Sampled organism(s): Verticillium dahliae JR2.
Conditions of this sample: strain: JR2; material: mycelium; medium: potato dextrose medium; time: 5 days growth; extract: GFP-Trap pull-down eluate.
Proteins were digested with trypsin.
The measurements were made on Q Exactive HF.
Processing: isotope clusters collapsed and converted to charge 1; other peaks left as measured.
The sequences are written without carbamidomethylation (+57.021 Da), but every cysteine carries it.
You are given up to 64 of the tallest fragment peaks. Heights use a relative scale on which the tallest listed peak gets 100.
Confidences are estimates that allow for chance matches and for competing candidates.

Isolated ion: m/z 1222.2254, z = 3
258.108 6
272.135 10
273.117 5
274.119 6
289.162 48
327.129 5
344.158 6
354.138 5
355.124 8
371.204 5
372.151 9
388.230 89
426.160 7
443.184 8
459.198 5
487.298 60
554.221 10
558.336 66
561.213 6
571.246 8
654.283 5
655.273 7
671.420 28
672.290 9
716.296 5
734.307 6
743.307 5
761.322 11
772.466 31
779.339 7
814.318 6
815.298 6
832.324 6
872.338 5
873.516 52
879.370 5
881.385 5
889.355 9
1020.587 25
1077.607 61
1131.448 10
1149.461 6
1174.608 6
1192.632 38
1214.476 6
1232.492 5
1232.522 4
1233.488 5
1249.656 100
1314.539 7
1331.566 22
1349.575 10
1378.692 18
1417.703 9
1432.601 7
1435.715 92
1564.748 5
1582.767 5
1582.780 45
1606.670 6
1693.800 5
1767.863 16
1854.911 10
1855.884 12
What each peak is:
internal-GEA	258.11
y2-17	272.14
internal-SGQ	273.12
internal-SW	274.12
y2	289.16
a4	344.16
b4-18	354.14
b4-17	355.12
y3-17	371.20
b4	372.15
y3	388.23
b5-17	426.16
b5	443.18
internal-WSGQ	459.20
y4	487.30
b6-17	554.22
y5	558.34
b6	571.25
b7-18	654.28
b7-17	655.27
y6	671.42
b7	672.29
y7	772.47
b8-18	814.32
b8-17	815.30
b8	832.32
y8	873.52
b9	889.36
y9	1020.59
y10	1077.61
b11-18	1131.45
b11	1149.46
y11	1192.63
b12-18	1232.49
b12-17	1233.49
y12	1249.66
b13-18	1331.57
b13	1349.58
y13	1378.69
y14-18	1417.70
b14-18	1432.60
y14	1435.72
y15	1582.78
b16-18	1606.67
y16-17	1693.80
y17	1767.86
y18	1854.91
Potential peptides:
1. ANGEAQTCGPYTVTSSWSGQFGEGN[Deamidated]GFTTLAVVNR: near certain, 99%
Monoisotopic mass: 3663.6536 Da
Error: +0.2 ppm
Share of listed intensity explained: 91%
Bond coverage: 24 of 34
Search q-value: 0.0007
Neutral mass: 3663.654 Da